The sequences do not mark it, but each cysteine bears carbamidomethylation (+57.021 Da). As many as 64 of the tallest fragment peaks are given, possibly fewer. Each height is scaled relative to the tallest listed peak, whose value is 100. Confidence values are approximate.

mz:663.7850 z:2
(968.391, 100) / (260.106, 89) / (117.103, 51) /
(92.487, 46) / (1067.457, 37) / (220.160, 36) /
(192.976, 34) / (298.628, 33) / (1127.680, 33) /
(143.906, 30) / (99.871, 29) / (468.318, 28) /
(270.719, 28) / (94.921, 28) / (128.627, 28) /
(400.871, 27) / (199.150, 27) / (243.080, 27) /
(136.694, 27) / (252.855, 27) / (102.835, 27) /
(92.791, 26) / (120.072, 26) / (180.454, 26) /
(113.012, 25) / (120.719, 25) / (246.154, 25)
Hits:
#1 VCVSDFEDEAR | 0.90
Molecular formula: C54H83N15O22S; Theoretical neutral mass: 1325.5558 Da; Precursor error: -0.3 ppm; Share of listed intensity explained: 27%; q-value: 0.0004; Taxon: Sparus aurata; Neutral mass: 1325.555 Da; Stretches of unproven order: V1-C2, S4-E9, A10-R11
Peak identities:
246.15: y2
260.11: b2
968.39: y8
1067.46: y9

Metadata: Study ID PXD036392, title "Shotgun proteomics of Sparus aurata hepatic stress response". The sample comes from Sparus aurata. Experimental condition: material: liver; trial: net handling; time: 45 days. Protein digestion was performed with trypsin. The instrument used was Q Exactive.